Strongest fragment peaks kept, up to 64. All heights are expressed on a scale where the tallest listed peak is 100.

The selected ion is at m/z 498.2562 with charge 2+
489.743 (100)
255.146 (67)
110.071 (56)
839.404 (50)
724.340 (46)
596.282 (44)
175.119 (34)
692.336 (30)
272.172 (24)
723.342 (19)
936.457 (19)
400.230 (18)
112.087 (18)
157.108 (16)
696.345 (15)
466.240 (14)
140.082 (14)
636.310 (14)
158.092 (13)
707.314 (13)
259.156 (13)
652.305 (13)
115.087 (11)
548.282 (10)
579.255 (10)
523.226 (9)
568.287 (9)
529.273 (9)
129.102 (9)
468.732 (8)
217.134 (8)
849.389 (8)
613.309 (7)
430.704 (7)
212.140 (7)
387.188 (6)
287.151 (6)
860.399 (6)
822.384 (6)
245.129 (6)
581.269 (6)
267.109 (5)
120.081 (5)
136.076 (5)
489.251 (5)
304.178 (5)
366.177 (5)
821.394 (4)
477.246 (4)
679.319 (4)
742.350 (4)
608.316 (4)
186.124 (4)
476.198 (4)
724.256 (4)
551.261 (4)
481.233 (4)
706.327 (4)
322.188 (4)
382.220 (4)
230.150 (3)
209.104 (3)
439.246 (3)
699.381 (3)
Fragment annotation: 175.119 = y1, 272.172 = y2, 400.230 = y3, 529.273 = y4, 692.336 = y5, 839.404 = y6, 304.178 = b2, 596.282 = b4, 724.340 = b5, 821.394 = b6, 157.108 = y1-H2O, 158.092 = y1-NH3, 255.146 = y2-NH3, 382.220 = y3-H2O, 822.384 = y6-NH3, 287.151 = b2-NH3, 579.255 = b4-NH3, 706.327 = b5-H2O, 707.314 = b5-NH3, 439.246 = a3, 568.287 = a4, 696.345 = a5, 489.251 = parent-H2O++, 489.743 = parent-NH3++, 112.087 = immonium R-NH3, 120.081 = immonium F, 136.076 = immonium Y
Candidate peptides:
- RFYEQPR: 0.99
PTMs: none; Theoretical neutral mass: 994.4985 Da; Precursor error: -0.6 ppm; Cleavages seen: 6 of 6; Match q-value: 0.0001; Source protein: Phospho-2-dehydro-3-deoxyheptonate aldolase (GQ588_09700, A0A857DJV6); Species: Dehalobacter restrictus; Residues whose order the peaks leave open: none
Likely also present: HEQGAIHAADGYAR (3+), giving 267.109 = b2, 466.240 = y4, 523.226 = b5, 581.269 = y5, 636.310 = b6, 652.305 = y6, 723.342 = y7, 860.399 = y8

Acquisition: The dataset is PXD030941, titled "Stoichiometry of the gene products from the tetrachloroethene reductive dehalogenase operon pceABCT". Taxon: Dehalobacter restrictus. The protease here was trypsin. The spectra come from Orbitrap Exploris 480, and fragmentation was by HCD.